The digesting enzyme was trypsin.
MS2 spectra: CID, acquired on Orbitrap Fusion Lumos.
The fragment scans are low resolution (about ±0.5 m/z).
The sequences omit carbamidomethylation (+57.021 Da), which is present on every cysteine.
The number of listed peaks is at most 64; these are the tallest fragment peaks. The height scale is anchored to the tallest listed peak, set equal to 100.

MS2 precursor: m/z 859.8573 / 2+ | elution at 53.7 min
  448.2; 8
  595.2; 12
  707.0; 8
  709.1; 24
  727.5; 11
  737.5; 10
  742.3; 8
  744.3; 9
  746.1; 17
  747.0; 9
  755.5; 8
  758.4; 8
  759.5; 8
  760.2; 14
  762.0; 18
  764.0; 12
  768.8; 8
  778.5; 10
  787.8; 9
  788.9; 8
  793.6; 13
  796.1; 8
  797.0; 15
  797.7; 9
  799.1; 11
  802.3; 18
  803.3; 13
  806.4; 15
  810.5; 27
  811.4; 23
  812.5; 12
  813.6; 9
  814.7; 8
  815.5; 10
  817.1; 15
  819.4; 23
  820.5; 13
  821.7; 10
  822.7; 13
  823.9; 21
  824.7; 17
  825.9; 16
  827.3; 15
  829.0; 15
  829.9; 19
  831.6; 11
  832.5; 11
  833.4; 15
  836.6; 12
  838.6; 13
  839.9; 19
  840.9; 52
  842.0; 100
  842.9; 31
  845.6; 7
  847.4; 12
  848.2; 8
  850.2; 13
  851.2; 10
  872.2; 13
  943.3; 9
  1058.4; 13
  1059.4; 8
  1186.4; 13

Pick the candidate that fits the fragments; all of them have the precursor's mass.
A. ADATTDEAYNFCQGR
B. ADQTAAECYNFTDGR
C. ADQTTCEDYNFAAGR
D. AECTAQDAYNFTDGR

D. Matched fragment ions of the b and y series: 1 for A, 6 for B, 2 for C and 10 for D.

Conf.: 99%
Marked peaks:
448.2,y4
595.2,y5
872.2,y7
943.3,y8
1058.4,y9
1186.4,y10
847.4,b8
758.4,b7-18
848.2,b8+i
1059.4,y9+i